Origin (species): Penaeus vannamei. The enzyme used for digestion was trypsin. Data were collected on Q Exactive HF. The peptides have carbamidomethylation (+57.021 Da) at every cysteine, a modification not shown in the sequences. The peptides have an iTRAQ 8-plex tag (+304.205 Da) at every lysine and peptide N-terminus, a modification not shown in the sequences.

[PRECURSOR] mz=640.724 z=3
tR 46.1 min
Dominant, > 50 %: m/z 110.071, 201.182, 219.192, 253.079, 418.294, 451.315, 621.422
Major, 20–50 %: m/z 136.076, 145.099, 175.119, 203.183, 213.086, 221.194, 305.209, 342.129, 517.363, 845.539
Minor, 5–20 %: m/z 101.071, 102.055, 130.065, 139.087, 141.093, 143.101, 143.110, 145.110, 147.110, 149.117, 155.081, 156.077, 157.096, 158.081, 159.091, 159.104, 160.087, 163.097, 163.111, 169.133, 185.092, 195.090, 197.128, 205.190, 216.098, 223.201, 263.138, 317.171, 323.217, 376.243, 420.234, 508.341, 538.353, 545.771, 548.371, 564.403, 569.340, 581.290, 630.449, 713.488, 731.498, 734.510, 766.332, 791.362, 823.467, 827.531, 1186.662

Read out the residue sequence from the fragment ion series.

Precursor m/z = 640.724, charge = 3+, neutral mass = 1919.150 Da.

y fragments, read from the C-terminus, starting with one water and one proton (19.018):
y1 451.315: +432.297 = K(+304.21)
y2 564.403: +113.088 = L/I
y3 621.422: +57.019 = G
y4 734.510: +113.088 = L/I
From the last y ion to the whole peptide (MH+): 1185.65 = unidentified residues

The b ladder begins at 1.007 (a proton) and is read from the N-terminus:
b1 418.294: +417.287 = L/I with the terminal +304.21
b2 517.363: +99.069 = V
b3 630.449: +113.086 = L/I
b4 731.498: +101.049 = T
b5 845.539: +114.041 = N
b? 1186.662: +341.123 = unidentified residues

Result: LVLTN(341.123 Da)LGLK, incomplete where a mass is shown. Mass does not tell L from I, so L stands for either.

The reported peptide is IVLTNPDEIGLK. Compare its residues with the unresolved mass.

341.123 Da is PDE, whose residues add up to 341.122.
Total: 1919.155 Da calculated, 1919.150 Da from the precursor.

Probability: 0.99
Matched peaks: 102.055 imm E | 342.129 internal-PDE | 418.294 b1 | 451.315 y1 | 517.363 b2 | 564.403 y2 | 621.422 y3 | 630.449 b3 | 713.488 b4-H2O | 731.498 b4 | 734.510 y4 | 827.531 b5-H2O | 845.539 b5 | 1186.662 b8